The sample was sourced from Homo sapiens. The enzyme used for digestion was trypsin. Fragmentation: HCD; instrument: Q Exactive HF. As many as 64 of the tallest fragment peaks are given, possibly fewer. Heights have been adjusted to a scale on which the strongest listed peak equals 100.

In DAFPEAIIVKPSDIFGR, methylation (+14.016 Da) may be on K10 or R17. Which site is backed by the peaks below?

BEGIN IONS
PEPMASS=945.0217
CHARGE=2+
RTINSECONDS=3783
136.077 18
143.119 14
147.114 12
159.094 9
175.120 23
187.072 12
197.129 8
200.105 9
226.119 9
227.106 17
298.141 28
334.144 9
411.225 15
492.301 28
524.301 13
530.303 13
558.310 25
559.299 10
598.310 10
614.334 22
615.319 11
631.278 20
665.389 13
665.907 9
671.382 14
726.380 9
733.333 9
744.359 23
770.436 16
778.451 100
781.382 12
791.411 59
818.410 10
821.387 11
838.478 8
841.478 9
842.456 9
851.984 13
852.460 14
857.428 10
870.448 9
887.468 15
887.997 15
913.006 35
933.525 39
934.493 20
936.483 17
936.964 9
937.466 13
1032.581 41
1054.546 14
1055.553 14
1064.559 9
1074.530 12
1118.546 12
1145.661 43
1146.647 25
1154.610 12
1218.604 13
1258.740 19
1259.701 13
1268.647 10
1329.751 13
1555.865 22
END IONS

The fragment evidence, y1 at 175.120, y4 at 492.301 and y7 at 791.411, agrees with K10 but not with R17. The position is K10, as in DAFPEAIIVK[Methyl]PSDIFGR.

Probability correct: 90%
Interpreted peaks:
175.120	y1
187.072	b2
227.106	PE internal
298.141	PEA internal
334.144	b3
411.225	PEAI internal
492.301	y4
631.278	b6
665.389	y12^2
744.359	b7
778.451	y14^2
791.411	y7
851.984	y15^2
857.428	b8
933.525	y8
936.483	parent-NH3^2
1032.581	y9
1145.661	y10
1258.740	y11
1555.865	y14